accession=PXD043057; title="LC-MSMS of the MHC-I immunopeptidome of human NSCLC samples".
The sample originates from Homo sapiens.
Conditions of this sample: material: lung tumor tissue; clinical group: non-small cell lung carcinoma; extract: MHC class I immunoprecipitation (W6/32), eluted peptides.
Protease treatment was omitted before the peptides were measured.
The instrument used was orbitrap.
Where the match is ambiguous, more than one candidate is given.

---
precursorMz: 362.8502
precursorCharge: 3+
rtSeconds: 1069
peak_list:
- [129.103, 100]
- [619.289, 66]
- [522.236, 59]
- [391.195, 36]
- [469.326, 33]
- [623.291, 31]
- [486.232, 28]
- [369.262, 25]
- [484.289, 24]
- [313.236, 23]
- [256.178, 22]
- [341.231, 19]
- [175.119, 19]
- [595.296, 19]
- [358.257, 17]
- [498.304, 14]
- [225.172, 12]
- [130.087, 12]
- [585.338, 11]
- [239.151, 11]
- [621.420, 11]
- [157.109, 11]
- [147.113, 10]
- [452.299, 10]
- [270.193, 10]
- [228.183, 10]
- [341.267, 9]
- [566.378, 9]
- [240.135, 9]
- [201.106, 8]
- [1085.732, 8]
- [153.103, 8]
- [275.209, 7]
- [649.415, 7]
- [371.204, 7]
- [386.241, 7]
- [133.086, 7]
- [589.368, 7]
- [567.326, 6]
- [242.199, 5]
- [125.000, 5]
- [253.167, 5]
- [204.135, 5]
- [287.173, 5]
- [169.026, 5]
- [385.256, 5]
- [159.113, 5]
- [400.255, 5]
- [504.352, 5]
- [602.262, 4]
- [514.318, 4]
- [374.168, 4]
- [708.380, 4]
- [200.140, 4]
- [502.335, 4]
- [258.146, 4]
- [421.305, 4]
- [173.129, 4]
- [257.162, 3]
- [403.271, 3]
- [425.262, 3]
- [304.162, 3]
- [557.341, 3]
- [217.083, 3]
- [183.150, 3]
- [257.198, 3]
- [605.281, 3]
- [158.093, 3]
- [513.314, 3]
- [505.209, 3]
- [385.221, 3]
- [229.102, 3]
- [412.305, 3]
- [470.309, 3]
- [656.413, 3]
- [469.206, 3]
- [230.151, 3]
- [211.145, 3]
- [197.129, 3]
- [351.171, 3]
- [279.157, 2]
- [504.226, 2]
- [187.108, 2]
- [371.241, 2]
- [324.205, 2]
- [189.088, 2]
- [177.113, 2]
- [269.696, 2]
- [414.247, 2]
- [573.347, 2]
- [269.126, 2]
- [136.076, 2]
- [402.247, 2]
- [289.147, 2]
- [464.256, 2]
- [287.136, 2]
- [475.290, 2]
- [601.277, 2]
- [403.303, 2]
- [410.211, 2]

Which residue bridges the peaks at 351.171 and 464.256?
The residue matching the gap of 113.085 is leucine or isoleucine (L/I), residue mass 113.084.

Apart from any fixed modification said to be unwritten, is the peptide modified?
Reportable modification: yes; oxidation on M7.

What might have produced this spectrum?
RVDDHLM[+15.9949]GK
Chance of being right: 0.99

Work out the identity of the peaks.
y1+ +K = 147.113, y2+ +G = 204.135, y3+ +M[+15.9949] = 351.171, y4+ +L = 464.256, b2+ +RV = 256.178, b3+ +D = 371.204, b4+ +D = 486.232, b5+ +H = 623.291, y1-H2O+ = 129.103, y1-NH3+ = 130.087, y2-NH3+ = 187.108, y3-CH4SO+ = 287.173, y4-CH4SO+ = 400.255, b2-NH3+ = 239.151, b4-NH3+ = 469.206, b5-H2O+ = 605.281, a2+ = 228.183, a5+ = 595.296
Likely interfering peptide: RLAKPMSER/3 at m/z 363.21, with y1+ = 175.119, b2+ = 270.193, y2+ = 304.162, b3+ = 341.231, y3+ = 391.195, b4+ = 469.326, y4+ = 522.236, b5+ = 566.378, y5+ = 619.289